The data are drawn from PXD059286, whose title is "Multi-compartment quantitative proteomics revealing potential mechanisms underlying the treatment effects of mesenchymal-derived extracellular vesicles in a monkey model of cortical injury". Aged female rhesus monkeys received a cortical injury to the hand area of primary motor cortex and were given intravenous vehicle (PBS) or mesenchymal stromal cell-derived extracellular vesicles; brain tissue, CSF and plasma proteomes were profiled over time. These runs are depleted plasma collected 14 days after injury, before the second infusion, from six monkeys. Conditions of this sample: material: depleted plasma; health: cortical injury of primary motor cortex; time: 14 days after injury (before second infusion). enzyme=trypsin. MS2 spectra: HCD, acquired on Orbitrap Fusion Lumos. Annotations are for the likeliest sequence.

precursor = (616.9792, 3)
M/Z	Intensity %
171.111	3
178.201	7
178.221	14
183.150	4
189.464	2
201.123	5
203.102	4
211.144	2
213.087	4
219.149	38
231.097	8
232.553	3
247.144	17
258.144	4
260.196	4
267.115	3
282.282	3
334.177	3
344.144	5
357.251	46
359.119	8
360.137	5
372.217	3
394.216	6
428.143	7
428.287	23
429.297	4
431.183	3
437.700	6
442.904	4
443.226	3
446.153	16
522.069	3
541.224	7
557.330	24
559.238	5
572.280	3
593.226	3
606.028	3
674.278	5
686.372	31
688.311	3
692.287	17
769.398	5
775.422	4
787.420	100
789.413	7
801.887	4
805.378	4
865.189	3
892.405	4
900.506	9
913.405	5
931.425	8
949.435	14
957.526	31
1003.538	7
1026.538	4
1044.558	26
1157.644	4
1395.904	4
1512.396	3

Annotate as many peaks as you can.
y2+ +LK 260.196, y3+ +P 357.251, y4+ +A 428.287, y5+ +E 557.330, y6+ +E 686.372, y7+ +T 787.420, y7++ 394.216, y8+ +I 900.506, y9+ +G 957.526, y10+ +S 1044.558, y11+ +L 1157.644, y16++ 801.887, b2+ +VF 247.144, b3+ +S 334.177, b7+ 692.287, b8+ +L 805.378, b9+ +S 892.405, b10+ +G 949.435, y10-H2O+ 1026.538, b7-H2O+ 674.278, b10-H2O+ 931.425, a2+ 219.149, int GI 171.111, int PL-CO 183.150, int LS 201.123, int TE-CO 203.102, int PL 211.144, int TE-H2O 213.087, int TE 231.097, int LSG 258.144, int N[Deamidated]GAD 359.119, int TEE 360.137

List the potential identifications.
VFSN[Deamidated]GADLSGITEEAPLK
Chance of being right: 95%

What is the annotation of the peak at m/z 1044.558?
mz=1044.558; ion=y10+; description=the last 10 residues (SGITEEAPLK), charge 1+

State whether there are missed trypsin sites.
Missed sites: 0.

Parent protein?
Alpha-1-antitrypsin (SERPINA1, F6U0C8), residues 375 to 392; number of other genes with the same peptide: 1.

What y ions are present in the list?
y2, y3, y4, y5, y6, y7, y8, y9, y10, y11 and y16.